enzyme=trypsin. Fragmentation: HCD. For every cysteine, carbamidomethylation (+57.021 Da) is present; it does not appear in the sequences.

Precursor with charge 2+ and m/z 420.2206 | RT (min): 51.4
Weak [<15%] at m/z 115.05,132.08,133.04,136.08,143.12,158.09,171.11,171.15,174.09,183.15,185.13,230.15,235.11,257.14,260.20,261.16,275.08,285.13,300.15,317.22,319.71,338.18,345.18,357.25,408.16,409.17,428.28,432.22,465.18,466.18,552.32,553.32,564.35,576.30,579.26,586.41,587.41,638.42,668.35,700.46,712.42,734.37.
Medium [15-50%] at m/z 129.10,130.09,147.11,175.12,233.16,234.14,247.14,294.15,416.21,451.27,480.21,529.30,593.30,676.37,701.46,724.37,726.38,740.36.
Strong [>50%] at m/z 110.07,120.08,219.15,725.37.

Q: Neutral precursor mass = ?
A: Subtract 1.00728 from the m/z and multiply the result by 2: 838.427 Da.

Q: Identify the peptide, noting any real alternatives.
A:
#1 VFLADM(+15.99)K (very strong, 99%)

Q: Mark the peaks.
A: 120.08 imm(F); 129.10 y1-H2O; 130.09 y1-NH3; 147.11 y1; 219.15 a2; 230.15 y2-CH4SO; 247.14 b2; 294.15 y2; 300.15 int. LAD; 345.18 y3-CH4SO; 409.17 y3; 416.21 y4-CH4SO; 480.21 y4; 529.30 y5-CH4SO; 593.30 y5; 676.37 y6-CH4SO; 740.36 y6

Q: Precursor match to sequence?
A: Computed m/z 420.2202, giving +0.9 ppm error.

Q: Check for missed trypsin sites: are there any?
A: No, none.